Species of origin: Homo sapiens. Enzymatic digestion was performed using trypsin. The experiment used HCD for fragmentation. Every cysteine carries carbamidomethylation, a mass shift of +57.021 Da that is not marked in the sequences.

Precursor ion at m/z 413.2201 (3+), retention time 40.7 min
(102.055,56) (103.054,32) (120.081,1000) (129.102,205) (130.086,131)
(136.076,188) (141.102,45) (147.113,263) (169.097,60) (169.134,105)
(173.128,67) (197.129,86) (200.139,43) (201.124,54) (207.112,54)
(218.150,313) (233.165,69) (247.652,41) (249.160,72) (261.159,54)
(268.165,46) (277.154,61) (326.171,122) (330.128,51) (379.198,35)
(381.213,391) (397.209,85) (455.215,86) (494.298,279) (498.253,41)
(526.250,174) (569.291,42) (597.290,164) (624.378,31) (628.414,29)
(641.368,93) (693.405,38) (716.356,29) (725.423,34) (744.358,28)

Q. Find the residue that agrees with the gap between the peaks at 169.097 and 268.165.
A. Spacing 99.068 -> valine (V), residue mass 99.068.

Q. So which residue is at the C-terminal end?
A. It is lysine (K).

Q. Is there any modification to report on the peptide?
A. No.

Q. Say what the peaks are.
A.
147.113 → y1 +K
218.150 → y2 +A
381.213 → y3 +Y
494.298 → y4 +L
247.652 → y4 2+
641.368 → y5 +F
169.097 → b2 +AP
268.165 → b3 +V
397.209 → b4 +E
526.250 → b5 +E
597.290 → b6 +A
744.358 → b7 +F
129.102 → y1-H2O
130.086 → y1-NH3
200.139 → y2-H2O
201.124 → y2-NH3
379.198 → b4-H2O
141.102 → a2
498.253 → a5
569.291 → a6
169.134 → int. PV-CO
197.129 → int. PV
233.165 → int. FL-CO
249.160 → int. LY-CO
261.159 → int. FL
277.154 → int. LY
326.171 → int. PVE
330.128 → int. EEA
455.215 → int. PVEE
102.055 → imm. E
120.081 → imm. F
136.076 → imm. Y

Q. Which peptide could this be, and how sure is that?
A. {"APVEEAFLYAK": "99%"}

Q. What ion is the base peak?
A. mz=120.081; ion=imm. F; description=the immonium ion of phenylalanine

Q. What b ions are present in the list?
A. b2, b3, b4, b5, b6 and b7.